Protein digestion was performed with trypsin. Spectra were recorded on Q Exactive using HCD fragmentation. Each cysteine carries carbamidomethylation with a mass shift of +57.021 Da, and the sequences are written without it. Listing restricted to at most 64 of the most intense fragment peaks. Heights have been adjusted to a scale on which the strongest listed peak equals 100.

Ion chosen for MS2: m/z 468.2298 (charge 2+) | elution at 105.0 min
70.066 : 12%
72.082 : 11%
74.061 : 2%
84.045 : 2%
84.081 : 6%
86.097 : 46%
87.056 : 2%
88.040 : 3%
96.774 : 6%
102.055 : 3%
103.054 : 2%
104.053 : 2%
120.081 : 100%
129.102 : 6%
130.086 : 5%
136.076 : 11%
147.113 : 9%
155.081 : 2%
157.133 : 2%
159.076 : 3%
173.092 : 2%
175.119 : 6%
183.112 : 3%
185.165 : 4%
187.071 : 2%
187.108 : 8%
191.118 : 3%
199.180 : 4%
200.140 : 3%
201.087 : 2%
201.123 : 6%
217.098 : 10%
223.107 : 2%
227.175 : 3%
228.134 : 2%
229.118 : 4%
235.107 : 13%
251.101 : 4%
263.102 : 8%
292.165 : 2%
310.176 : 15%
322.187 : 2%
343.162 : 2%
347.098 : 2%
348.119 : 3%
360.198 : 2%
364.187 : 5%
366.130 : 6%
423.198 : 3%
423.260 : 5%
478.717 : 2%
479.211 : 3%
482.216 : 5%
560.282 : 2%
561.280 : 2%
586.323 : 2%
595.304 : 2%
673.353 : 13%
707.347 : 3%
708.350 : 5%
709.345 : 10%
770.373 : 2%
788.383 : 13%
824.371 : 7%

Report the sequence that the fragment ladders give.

The uncharged mass of the precursor at m/z 468.2298 (2+) is 934.445 Da.

y ions read from the C-terminal end; the starting point is water plus a proton (19.018):
y1 147.113: +128.095 = K
y2 310.176: +163.063 = Y
y3 423.260: +113.084 = L/I
y4 586.323: +163.063 = Y
y5 673.353: +87.030 = S
y6 788.383: +115.030 = D
Going from the last y ion to the whole peptide (MH+): 147.07 = F

The sequence assigned to this spectrum is FDSYLYK, and its computed mass is 934.444 Da. The ladders do not distinguish L from I.

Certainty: 99%
Identified fragments: 147.11 = y1; 310.18 = y2; 423.26 = y3; 586.32 = y4; 673.35 = y5; 788.38 = y6; 263.10 = b2; 129.10 = y1-H2O; 130.09 = y1-NH3; 292.17 = y2-H2O; 770.37 = y6-H2O; 235.11 = a2; 223.11 = SY-CO internal; 251.10 = SY internal; 348.12 = DSY-H2O internal; 364.19 = SYL internal; 366.13 = DSY internal; 479.21 = DSYL internal; 84.08 = K-NH3 immonium; 86.10 = L/I immonium; 88.04 = D immonium; 120.08 = F immonium; 136.08 = Y immonium